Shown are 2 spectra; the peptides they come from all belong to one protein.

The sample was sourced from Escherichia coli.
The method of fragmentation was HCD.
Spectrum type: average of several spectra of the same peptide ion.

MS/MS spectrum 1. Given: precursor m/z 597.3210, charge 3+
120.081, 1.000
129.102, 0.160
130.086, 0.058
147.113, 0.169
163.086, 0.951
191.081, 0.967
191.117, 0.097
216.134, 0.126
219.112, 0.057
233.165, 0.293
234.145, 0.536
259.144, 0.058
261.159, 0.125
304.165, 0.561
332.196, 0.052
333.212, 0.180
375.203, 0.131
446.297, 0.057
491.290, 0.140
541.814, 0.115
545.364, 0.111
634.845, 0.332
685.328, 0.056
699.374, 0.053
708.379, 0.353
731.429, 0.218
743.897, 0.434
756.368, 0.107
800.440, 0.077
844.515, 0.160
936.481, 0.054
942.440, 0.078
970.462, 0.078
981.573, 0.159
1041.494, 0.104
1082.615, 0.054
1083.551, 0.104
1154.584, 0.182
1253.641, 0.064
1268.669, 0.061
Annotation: 147.113 y1; 234.145 y2; 333.212 y3; 446.297 y4; 545.364 y5; 731.429 y7; 844.515 y8; 981.573 y9; 491.290 y9²⁺; 1082.615 y10; 541.814 y10²⁺; 634.845 y12²⁺; 708.379 y13²⁺; 743.897 y14²⁺; 800.440 y15²⁺; 191.081 b1; 304.165 b2; 375.203 b3; 129.102 y1-H2O; 130.086 y1-NH3; 216.134 y2-H2O; 699.374 y13-H2O²⁺; 163.086 a1; 191.117 int(AF-CO); 219.112 int(AF); 332.196 int(LAF); 120.081 immonium F
Proposed peptide: (+43.01)-FLAFGETHLADVLVSK - almost certain

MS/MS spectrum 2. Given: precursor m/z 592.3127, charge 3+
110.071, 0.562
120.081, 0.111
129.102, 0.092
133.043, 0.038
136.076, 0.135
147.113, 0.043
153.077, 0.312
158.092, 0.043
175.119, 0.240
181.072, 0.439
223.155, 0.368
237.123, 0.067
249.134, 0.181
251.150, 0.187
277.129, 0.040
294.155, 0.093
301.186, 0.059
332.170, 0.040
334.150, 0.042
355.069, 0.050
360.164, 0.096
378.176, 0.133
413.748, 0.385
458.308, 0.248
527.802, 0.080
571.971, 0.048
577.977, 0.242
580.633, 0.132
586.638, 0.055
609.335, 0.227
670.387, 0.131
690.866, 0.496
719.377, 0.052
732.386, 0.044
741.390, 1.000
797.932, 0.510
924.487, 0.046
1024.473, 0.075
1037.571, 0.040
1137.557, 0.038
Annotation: 175.119 y1; 458.308 y4; 670.387 y6; 413.748 y7²⁺; 527.802 y9²⁺; 609.335 y10²⁺; 690.866 y11²⁺; 741.390 y12²⁺; 797.932 y13²⁺; 181.072 b1; 294.155 b2; 158.092 y1-NH3; 924.487 y8-NH3; 1037.571 y9-NH3; 732.386 y12-H2O²⁺; 153.077 a1; 586.638 parent-NH3³⁺; 110.071 immonium H; 136.076 immonium Y
Proposed peptide: (+43.01)-HITYYLDRPDVLAR - almost certain

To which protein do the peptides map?
Aminopeptidase N (pepN, P04825).

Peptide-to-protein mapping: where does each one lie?
HITYYLDRPDVLAR (127-140), FLAFGETHLADVLVSK (687-702).

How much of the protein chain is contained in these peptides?
Together they cover 30 out of 870 residues (3%).